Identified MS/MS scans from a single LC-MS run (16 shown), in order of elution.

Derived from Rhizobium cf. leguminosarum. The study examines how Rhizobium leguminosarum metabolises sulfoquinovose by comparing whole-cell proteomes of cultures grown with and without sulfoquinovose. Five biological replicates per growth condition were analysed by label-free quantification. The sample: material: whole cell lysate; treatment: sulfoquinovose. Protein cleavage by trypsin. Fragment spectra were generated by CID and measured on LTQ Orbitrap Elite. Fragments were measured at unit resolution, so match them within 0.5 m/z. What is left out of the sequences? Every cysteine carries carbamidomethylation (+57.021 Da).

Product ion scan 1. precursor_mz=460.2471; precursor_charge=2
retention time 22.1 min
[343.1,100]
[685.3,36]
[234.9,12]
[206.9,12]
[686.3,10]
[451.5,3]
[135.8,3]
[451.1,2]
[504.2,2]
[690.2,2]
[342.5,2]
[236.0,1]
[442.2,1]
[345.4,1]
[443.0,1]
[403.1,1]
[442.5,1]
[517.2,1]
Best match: YAPAVEAAK (0.90)
Chemical formula: C42H66N10O13
Precursor error: -1.6 ppm
Observed mass: 918.480 Da
Fragment annotation: 343.1 (y7^2), 685.3 (y7), 234.9 (b2), 206.9 (a2), 686.3 (y7 isotope), 451.1 (prec-H2O^2), 403.1 (b4)

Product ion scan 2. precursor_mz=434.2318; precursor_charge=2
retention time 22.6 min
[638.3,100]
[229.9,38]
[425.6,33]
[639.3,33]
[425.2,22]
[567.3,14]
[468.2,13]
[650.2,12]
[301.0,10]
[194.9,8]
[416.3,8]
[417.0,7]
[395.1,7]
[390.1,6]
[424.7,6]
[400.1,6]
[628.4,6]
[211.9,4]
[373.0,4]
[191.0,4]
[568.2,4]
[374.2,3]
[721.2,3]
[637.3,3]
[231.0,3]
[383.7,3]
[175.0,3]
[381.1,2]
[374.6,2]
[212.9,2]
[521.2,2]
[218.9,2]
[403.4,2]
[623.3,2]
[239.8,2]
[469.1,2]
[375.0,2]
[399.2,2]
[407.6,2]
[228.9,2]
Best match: TQAVSFSK (0.99)
Chemical formula: C38H62N10O13
Precursor error: -0.8 ppm
Observed mass: 866.449 Da
Fragment annotation: 638.3 (y6), 229.9 (b2), 425.6 (prec-H2O^2), 639.3 (y6 isotope), 567.3 (y5), 468.2 (y4), 301.0 (b3), 400.1 (b4), 211.9 (b2-H2O), 568.2 (y5 isotope), 721.2 (b7), 381.1 (y3)

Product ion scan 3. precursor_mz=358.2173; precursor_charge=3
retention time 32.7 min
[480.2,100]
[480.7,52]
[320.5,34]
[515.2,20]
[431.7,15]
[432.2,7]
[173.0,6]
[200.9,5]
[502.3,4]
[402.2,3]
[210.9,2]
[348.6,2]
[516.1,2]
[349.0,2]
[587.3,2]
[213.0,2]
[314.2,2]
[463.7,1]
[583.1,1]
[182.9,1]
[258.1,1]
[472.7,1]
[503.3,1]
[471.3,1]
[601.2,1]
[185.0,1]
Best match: IPFKPETLK (0.95)
Chemical formula: C52H85N11O13
Precursor error: -2.6 ppm
Observed mass: 1071.630 Da
Fragment annotation: 480.2 (y8^2), 320.5 (y8^3), 431.7 (y7^2), 210.9 (b2)

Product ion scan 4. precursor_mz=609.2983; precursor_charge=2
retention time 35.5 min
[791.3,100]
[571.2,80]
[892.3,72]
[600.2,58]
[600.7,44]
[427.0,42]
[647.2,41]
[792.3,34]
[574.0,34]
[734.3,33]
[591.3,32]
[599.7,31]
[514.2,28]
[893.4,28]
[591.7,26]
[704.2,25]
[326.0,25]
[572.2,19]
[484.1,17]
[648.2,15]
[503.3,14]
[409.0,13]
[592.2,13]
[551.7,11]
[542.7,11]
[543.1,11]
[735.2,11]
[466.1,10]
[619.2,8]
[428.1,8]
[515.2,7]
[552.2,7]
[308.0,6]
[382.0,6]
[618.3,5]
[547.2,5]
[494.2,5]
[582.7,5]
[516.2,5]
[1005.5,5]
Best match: DPLTGYGPQNR (0.99)
Chemical formula: C52H80N16O18
Precursor error: -1.3 ppm
Observed mass: 1216.582 Da
Fragment annotation: 791.3 (y7), 571.2 (y5), 892.3 (y8), 600.2 (prec-H2O^2), 427.0 (b4), 647.2 (b6), 792.3 (y7 isotope), 734.3 (y6), 514.2 (y4), 893.4 (y8 isotope), 704.2 (b7), 326.0 (b3), 572.2 (y5 isotope), 484.1 (b5), 648.2 (b6 isotope), 503.3 (y9^2), 409.0 (b4-H2O), 551.7 (y10^2), 542.7 (y10-H2O^2), 735.2 (y6 isotope), 466.1 (b5-H2O), 619.2 (a6), 428.1 (b4 isotope), 515.2 (y4 isotope), 308.0 (b3-H2O), 494.2 (y9-H2O^2), 1005.5 (y9)

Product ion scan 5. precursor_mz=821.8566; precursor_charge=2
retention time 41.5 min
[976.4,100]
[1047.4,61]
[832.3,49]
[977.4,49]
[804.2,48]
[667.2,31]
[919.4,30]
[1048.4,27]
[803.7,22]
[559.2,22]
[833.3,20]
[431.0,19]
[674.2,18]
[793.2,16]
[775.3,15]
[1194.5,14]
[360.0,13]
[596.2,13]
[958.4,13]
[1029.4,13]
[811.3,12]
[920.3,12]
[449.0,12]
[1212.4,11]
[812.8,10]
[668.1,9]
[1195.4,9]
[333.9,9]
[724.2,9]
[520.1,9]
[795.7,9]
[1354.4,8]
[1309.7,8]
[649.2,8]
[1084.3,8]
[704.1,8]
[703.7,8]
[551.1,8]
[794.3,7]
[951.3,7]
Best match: AFDDFAGSGTDQAANR (0.99)
Chemical formula: C68H99N21O27
Precursor error: -2.0 ppm
Observed mass: 1641.699 Da
Fragment annotation: 976.4 (y10), 1047.4 (y11), 832.3 (y8), 977.4 (y10 isotope), 667.2 (b6), 919.4 (y9), 1048.4 (y11 isotope), 559.2 (y5), 833.3 (y8 isotope), 431.0 (b4-H2O or y4), 674.2 (y6), 793.2 (b8-H2O), 775.3 (y7), 1194.5 (y12), 360.0 (y3), 596.2 (b5), 958.4 (y10-H2O), 1029.4 (y11-H2O), 811.3 (b8), 920.3 (y9 isotope), 449.0 (b4), 1212.4 (b12), 812.8 (prec-H2O^2), 668.1 (b6 isotope), 1195.4 (y12 isotope), 333.9 (b3), 724.2 (b7), 1354.4 (b14), 649.2 (b6-H2O), 1084.3 (b11), 703.7 (y14-H2O^2), 794.3 (b8-H2O isotope), 951.3 (b10-H2O)

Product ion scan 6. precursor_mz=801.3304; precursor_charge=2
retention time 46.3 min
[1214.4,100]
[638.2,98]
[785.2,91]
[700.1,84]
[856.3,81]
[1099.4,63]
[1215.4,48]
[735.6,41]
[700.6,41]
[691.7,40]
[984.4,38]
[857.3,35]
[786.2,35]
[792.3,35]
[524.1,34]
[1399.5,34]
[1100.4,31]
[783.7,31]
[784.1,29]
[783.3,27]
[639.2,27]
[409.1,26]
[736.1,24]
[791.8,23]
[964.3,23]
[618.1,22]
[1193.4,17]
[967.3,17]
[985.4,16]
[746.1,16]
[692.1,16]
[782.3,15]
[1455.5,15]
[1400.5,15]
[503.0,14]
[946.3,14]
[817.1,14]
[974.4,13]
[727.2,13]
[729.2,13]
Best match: MAGQDDQAFNDFDK (0.99)
Chemical formula: C67H96N18O26S
Precursor error: -0.1 ppm
Observed mass: 1600.646 Da
Fragment annotation: 1214.4 (y10), 638.2 (y5), 785.2 (y6), 700.1 (y12^2), 856.3 (y7), 1099.4 (y9), 1215.4 (y10 isotope), 735.6 (y13^2), 984.4 (y8), 857.3 (y7 isotope), 786.2 (y6 isotope), 792.3 (prec-H2O^2), 524.1 (y4), 1399.5 (y12), 1100.4 (y9 isotope), 639.2 (y5 isotope), 409.1 (y3), 964.3 (b9), 618.1 (b6), 1193.4 (b11), 967.3 (y8-NH3), 985.4 (y8 isotope), 746.1 (b7), 1455.5 (b13), 1400.5 (y12 isotope), 503.0 (b5), 946.3 (b9-H2O), 817.1 (b8), 729.2 (b7-NH3)

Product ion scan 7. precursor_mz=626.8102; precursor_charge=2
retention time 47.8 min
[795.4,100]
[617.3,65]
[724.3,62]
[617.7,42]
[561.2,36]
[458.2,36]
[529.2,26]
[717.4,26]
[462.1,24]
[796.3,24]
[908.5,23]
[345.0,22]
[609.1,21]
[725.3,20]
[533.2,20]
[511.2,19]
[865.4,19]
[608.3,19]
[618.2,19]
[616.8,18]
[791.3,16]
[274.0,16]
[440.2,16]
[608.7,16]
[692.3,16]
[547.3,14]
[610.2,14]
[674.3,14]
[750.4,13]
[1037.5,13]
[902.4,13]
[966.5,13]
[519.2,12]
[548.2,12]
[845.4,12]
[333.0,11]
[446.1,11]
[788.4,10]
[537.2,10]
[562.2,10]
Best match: TGDALAYVETGR (0.99)
Chemical formula: C53H85N15O20
Precursor error: -2.9 ppm
Observed mass: 1251.606 Da
Fragment annotation: 795.4 (y7), 724.3 (y6), 617.7 (prec-H2O^2), 561.2 (y5), 458.2 (b5), 529.2 (b6), 462.1 (y4), 796.3 (y7 isotope), 908.5 (y8), 345.0 (b4), 725.3 (y6 isotope), 511.2 (b6-H2O), 791.3 (b8), 274.0 (b3), 440.2 (b5-H2O), 692.3 (b7), 674.3 (b7-H2O), 902.4 (b9-H2O), 333.0 (y3), 562.2 (y5 isotope)

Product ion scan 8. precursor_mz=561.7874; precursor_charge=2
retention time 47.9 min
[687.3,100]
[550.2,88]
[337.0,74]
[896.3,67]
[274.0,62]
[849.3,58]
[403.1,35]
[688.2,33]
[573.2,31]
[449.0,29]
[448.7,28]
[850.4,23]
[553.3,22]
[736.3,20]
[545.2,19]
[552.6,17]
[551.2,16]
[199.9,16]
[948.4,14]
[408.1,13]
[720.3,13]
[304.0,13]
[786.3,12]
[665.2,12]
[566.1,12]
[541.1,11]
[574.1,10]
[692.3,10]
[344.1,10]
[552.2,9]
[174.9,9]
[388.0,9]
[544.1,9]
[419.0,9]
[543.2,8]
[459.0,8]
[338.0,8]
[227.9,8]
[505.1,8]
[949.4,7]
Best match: [-17.0265]-QPQVHFEVR (0.99)
Chemical formula: C51H75N15O14
Precursor error: -1.4 ppm
Observed mass: 1121.560 Da
Fragment annotation: 687.3 (y5), 550.2 (y4), 337.0 (b3), 274.0 (y2), 849.3 (b7), 403.1 (y3), 688.2 (y5 isotope), 573.2 (b5), 448.7 (y7-H2O^2), 850.4 (b7 isotope), 552.6 (prec-H2O^2), 551.2 (y4 isotope), 948.4 (b8), 408.1 (a4), 720.3 (b6), 786.3 (y6), 574.1 (b5 isotope), 692.3 (a6), 344.1 (y5^2), 174.9 (y1), 419.0 (b4-NH3), 949.4 (b8 isotope)

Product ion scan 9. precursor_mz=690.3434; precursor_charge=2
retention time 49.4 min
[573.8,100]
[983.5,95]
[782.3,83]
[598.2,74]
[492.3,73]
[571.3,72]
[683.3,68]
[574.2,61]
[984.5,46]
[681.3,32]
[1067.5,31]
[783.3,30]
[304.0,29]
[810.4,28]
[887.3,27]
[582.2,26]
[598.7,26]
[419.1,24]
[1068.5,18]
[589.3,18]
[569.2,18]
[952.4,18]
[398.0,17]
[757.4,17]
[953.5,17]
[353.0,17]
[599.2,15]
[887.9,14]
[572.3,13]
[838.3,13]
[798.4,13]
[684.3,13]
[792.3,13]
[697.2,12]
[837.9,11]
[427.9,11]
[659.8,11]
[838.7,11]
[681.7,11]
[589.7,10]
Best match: ALQDGLVTYDER (0.99)
Chemical formula: C59H94N16O22
Precursor error: -0.4 ppm
Observed mass: 1378.672 Da
Fragment annotation: 782.3 (y6), 598.2 (b6 or y10^2), 683.3 (y5), 681.3 (prec-H2O^2), 1067.5 (y9), 783.3 (y6 isotope), 304.0 (y2), 582.2 (y4), 419.1 (y3), 1068.5 (y9 isotope), 952.4 (y8), 798.4 (b8), 684.3 (y5 isotope), 697.2 (b7)

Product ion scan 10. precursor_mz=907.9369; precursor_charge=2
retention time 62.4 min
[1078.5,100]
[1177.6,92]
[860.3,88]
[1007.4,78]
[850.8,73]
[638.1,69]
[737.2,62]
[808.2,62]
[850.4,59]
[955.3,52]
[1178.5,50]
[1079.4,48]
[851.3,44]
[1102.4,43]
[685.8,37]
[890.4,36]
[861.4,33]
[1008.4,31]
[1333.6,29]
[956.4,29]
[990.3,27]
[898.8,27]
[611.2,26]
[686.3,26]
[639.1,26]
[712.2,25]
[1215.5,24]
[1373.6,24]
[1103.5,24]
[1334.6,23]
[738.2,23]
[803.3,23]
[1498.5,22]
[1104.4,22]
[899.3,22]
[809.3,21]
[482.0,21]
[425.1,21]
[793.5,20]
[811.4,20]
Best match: DGGHDGVVAFGGGSGLDLGK (0.99)
Chemical formula: C77H119N23O28
Precursor error: -0.1 ppm
Observed mass: 1813.859 Da
Fragment annotation: 1078.5 (y12), 1177.6 (y13), 860.3 (y10), 1007.4 (y11), 850.8 (y19^2), 638.1 (b7), 737.2 (b8), 808.2 (b9), 955.3 (b10), 1178.5 (y13 isotope), 1079.4 (y12 isotope), 861.4 (y10 isotope), 1008.4 (y11 isotope), 1333.6 (y15), 956.4 (b10 isotope), 990.3 (y11-NH3), 898.8 (prec-H2O^2), 639.1 (b7 isotope), 1334.6 (y15 isotope), 738.2 (b8 isotope), 803.3 (y9), 1498.5 (b17), 809.3 (b9 isotope), 482.0 (b5), 793.5 (y17^2)

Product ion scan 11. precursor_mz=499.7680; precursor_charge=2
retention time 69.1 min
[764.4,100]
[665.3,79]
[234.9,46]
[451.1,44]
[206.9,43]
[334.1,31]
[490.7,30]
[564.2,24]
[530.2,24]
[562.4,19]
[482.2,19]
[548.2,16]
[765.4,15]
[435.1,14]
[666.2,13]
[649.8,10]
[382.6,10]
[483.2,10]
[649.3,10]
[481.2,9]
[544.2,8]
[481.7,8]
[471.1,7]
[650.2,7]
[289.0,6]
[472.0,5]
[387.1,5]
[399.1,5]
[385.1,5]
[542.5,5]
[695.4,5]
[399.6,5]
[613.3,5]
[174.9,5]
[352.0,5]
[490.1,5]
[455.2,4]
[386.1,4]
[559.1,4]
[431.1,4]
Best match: SFVTIFER (0.99)
Chemical formula: C47H71N11O13
Precursor error: -1.8 ppm
Observed mass: 997.521 Da
Fragment annotation: 764.4 (y6), 665.3 (y5), 234.9 (b2), 451.1 (y3), 206.9 (a2), 334.1 (b3), 490.7 (prec-H2O^2), 564.2 (y4), 530.2 (b5-H2O), 548.2 (b5), 765.4 (y6 isotope), 435.1 (b4), 666.2 (y5 isotope), 382.6 (y6^2), 695.4 (b6), 174.9 (y1)

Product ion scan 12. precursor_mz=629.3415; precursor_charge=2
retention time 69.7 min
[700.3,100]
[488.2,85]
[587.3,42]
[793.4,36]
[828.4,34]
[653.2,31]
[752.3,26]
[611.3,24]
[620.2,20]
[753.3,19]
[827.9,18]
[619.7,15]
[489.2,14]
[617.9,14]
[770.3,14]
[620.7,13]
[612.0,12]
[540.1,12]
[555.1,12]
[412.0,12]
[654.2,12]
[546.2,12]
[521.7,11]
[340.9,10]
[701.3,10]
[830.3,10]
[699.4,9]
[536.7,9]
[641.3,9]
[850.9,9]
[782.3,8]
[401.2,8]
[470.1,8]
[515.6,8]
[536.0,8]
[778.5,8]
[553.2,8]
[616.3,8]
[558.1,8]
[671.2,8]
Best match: EDNAQLVSLLR (0.99)
Chemical formula: C53H92N16O19
Precursor error: -3.2 ppm
Observed mass: 1256.668 Da
Fragment annotation: 700.3 (y6), 488.2 (y4), 587.3 (y5), 828.4 (y7), 653.2 (b6-H2O), 752.3 (b7-H2O), 620.2 (prec-H2O^2), 489.2 (y4 isotope), 770.3 (b7), 540.1 (b5-H2O), 412.0 (b4-H2O), 340.9 (b3-H2O), 701.3 (y6 isotope), 401.2 (y3), 558.1 (b5), 671.2 (b6)

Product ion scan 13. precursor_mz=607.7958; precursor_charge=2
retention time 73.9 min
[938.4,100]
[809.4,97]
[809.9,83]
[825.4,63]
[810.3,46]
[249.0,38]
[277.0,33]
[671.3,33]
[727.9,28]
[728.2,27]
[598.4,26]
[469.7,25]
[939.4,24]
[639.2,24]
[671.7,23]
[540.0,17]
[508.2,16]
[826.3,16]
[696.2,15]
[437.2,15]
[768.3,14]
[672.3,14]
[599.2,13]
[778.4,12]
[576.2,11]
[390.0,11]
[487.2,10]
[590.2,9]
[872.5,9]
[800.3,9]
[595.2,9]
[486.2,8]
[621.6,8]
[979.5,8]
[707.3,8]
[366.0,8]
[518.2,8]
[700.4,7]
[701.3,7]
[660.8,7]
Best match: YLLGEMAFDR (0.99)
Chemical formula: C55H83N13O16S
Precursor error: -2.5 ppm
Observed mass: 1213.577 Da
Fragment annotation: 938.4 (y8), 825.4 (y7), 249.0 (a2), 277.0 (b2), 469.7 (y8^2), 939.4 (y8 isotope), 639.2 (y5), 508.2 (y4), 826.3 (y7 isotope), 437.2 (y3), 768.3 (y6), 778.4 (b7), 576.2 (b5), 390.0 (b3), 707.3 (b6)

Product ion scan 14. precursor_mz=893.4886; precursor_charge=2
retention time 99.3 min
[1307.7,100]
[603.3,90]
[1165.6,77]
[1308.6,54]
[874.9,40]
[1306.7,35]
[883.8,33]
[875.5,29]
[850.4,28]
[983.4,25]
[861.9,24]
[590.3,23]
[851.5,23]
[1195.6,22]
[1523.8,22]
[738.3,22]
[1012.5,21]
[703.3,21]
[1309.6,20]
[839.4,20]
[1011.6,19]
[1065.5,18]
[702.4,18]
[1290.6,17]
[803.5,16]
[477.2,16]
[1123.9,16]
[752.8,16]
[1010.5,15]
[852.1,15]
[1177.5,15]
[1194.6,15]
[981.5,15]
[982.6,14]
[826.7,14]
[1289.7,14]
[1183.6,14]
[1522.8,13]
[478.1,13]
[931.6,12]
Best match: AAIELLDEGATVPFIAR (0.90)
Chemical formula: C81H132N20O25
Precursor error: -2.6 ppm
Observed mass: 1784.963 Da
Fragment annotation: 603.3 (y5), 1165.6 (b12-H2O), 983.4 (b10), 702.4 (y6), 803.5 (y7), 1183.6 (b12), 1522.8 (b15-H2O), 931.6 (y9)

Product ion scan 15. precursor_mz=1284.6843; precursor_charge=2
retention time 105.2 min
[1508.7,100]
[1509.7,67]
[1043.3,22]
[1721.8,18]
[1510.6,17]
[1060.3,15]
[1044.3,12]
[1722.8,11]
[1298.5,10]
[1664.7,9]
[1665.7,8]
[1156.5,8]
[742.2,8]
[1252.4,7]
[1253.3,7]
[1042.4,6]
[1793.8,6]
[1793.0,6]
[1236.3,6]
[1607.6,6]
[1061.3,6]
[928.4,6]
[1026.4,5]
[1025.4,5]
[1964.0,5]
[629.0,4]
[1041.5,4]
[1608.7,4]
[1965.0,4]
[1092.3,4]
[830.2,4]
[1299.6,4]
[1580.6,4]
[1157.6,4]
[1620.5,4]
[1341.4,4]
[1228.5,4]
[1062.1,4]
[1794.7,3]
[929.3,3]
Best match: YQAELGNAGGVPIAADLSVITNPIGK (0.99)
Chemical formula: C114H186N30O37
Precursor error: -2.1 ppm
Observed mass: 2567.354 Da
Fragment annotation: 1508.7 (y15), 1509.7 (y15 isotope), 1043.3 (b11-NH3), 1721.8 (y18), 1060.3 (b11), 1044.3 (b11-NH3 isotope), 1722.8 (y18 isotope), 1298.5 (y13), 1664.7 (y17), 1665.7 (y17 isotope), 1156.5 (y11), 742.2 (y7), 1252.4 (b13-H2O), 1253.3 (b13-H2O isotope), 1042.4 (b11-H2O), 1793.8 (y19 isotope), 1793.0 (y19), 1607.6 (y16), 1061.3 (b11 isotope), 928.4 (y9), 1964.0 (y21), 629.0 (y6), 1041.5 (y10), 1608.7 (y16 isotope), 1965.0 (y21 isotope), 830.2 (b8-NH3), 1299.6 (y13 isotope), 1157.6 (y11 isotope), 1341.4 (b14), 929.3 (y9 isotope)

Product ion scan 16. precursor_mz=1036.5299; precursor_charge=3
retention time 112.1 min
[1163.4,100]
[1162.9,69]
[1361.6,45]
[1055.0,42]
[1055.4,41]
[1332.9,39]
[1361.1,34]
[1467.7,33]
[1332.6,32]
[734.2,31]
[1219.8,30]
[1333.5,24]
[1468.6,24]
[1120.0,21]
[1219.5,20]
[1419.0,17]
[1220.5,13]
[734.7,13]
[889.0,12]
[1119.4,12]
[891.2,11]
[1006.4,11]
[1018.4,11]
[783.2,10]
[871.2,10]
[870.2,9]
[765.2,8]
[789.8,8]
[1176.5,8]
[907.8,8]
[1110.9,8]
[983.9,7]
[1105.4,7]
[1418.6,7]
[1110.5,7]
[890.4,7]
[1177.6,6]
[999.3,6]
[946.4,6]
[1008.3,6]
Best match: TGLDGPELSEPTMALQPGHAVDFIIETLR (0.90)
Chemical formula: C137H219N35O45S
Precursor error: +1.1 ppm
Observed mass: 3106.568 Da
Fragment annotation: 1163.4 (y21^2), 1361.6 (y25^2), 1055.0 (y19^2), 1332.9 (y24^2), 1467.7 (y13), 734.2 (y13^2), 1219.8 (y22^2), 1468.6 (y13 isotope), 1120.0 (y20^2), 1419.0 (y26^2), 889.0 (b18-H2O^2 or y24^3), 891.2 (y7), 1006.4 (y8), 783.2 (b8), 870.2 (b9), 765.2 (b8-H2O), 789.8 (y14-NH3^2 or y14-H2O^2), 1176.5 (y10), 907.8 (y25^3), 983.9 (y27^3), 1105.4 (y9), 1110.5 (y20-H2O^2), 890.4 (y16^2), 1177.6 (y10 isotope), 999.3 (b10)